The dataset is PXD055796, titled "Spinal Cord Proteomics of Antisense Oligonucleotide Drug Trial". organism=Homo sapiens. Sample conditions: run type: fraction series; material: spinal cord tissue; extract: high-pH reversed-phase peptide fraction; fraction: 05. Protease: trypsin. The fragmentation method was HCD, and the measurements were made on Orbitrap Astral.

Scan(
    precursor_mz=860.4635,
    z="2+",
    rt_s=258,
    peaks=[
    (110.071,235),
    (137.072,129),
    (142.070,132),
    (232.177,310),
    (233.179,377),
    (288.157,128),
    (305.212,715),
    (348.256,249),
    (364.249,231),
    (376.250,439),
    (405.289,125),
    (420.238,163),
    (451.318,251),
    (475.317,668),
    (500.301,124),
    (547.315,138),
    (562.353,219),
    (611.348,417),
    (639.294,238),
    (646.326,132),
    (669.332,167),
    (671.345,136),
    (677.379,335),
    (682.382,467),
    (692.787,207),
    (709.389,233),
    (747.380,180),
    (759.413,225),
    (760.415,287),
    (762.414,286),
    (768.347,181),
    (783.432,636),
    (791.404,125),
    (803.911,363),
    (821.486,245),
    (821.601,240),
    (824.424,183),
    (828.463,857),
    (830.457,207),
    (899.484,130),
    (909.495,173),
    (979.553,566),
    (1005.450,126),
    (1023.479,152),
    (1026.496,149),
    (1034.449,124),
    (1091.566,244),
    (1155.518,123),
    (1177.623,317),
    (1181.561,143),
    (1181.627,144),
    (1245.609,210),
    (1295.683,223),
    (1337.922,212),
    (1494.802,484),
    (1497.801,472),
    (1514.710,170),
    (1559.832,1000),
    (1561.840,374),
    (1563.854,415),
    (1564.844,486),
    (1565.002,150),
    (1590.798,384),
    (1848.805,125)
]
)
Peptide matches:
1. [TMTpro]-AVSDM[Oxidation]LTAC[Carbamidomethyl]K[TMTpro] 99%
Theoretical neutral mass: 1718.9192 Da
Mass error: -3.9 ppm
Matched intensity: 36%
Protein match: Talin-2 (TLN2, Q9Y4G6)
Taxon: Homo sapiens
Neutral mass: 1718.912 Da
Residues whose order the peaks leave open: M5-L6
Ion assignments:
ion	m/z
cleaved tag	305.212
a1	348.256
b1	376.250
y1	451.318
b2	475.317
b3	562.353
y2	611.348
b4	677.379
y3	682.382
b5-CH4SO	760.415
y4	783.432
parent-CH4SO++	828.463
y6-CH4SO	979.553
b8-H2O	1091.566
y8	1245.609